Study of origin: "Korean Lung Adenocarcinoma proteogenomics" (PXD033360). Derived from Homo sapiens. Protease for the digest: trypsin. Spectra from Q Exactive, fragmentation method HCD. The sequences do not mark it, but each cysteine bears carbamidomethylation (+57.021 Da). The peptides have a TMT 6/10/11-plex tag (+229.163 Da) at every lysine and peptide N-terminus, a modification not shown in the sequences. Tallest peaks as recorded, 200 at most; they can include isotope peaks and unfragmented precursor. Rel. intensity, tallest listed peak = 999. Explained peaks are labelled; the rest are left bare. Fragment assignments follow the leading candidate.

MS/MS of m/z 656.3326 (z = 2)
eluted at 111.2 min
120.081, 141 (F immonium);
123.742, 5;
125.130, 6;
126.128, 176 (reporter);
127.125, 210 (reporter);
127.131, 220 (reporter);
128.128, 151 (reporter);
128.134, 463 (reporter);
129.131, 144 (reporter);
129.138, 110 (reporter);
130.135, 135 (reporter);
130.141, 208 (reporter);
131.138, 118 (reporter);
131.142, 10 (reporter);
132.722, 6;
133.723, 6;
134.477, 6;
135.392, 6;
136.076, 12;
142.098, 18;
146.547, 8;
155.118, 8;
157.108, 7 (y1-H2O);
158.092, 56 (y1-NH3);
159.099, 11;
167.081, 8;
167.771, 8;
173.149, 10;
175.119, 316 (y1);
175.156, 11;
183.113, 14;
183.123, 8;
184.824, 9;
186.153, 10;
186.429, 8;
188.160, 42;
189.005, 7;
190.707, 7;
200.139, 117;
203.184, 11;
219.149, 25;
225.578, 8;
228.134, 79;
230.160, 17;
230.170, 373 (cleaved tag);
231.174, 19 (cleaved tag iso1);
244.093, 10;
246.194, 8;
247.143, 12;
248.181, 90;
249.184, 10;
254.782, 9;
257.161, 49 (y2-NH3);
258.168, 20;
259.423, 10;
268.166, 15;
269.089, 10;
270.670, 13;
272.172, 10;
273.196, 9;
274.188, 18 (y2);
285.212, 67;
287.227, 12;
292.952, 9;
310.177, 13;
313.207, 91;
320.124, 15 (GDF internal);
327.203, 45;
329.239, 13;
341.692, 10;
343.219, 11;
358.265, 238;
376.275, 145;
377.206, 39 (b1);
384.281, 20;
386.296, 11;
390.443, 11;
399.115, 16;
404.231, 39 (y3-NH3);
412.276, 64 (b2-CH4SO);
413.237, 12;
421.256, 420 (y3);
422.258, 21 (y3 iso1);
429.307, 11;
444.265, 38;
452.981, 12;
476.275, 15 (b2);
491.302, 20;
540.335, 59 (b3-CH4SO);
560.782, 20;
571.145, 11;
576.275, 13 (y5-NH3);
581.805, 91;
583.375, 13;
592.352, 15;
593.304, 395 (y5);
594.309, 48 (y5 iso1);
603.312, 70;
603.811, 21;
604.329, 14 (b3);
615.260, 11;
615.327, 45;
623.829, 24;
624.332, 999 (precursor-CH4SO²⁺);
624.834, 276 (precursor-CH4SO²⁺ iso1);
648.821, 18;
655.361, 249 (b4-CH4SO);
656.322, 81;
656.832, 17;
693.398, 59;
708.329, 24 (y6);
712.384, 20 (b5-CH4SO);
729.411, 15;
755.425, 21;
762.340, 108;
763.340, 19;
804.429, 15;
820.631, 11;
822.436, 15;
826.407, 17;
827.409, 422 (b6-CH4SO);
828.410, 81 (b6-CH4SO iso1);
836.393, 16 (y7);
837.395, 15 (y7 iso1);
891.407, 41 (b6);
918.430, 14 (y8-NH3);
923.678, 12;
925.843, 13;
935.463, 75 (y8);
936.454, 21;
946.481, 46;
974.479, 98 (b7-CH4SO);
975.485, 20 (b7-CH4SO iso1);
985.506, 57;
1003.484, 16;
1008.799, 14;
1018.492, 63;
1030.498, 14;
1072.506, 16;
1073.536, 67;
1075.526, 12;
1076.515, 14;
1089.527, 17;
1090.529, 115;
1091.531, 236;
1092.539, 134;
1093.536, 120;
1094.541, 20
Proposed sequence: M[+15.9949]VQDGDFVR, probability 99%
Modified residues: oxidation on M1 | Formula: C53[13C]4H91N14[15N]O18S | Intensity explained: 66% | Backbone bonds with an ion: 7 of 8 | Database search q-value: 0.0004